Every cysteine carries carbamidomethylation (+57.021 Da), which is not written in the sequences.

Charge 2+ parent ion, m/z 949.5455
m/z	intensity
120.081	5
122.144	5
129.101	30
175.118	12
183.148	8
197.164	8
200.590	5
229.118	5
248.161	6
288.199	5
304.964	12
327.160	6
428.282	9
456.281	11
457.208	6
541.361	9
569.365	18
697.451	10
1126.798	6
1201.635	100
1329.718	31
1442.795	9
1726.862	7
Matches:
1. KVEVIKPLVVEAETTSR: 0.90
PTMs: none
Elemental formula: C84H148N22O27
Intensity explained: 64%
Protein match: 3-hydroxy-3-methylglutaryl-coenzyme A reductase (Hmgcr, Q01237)
Order not shown by the fragments: K1-V4, P7-S16
Peak annotations:
* 175.118 = y1
* 1201.635 = y11
* 1329.718 = y12
* 1442.795 = y13
* 456.281 = b4
* 569.365 = b5
* 697.451 = b6
* 428.282 = a4
* 229.118 = int(VE)

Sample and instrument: In terms of species, the sample is from Mus musculus. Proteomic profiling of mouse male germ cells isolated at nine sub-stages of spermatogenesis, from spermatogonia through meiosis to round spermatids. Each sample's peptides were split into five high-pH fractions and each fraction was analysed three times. Conditions of this sample: material: male germ cells; fraction: fraction 3. The peptides come from proteins digested with trypsin. Spectra from Q Exactive HF, fragmentation method HCD.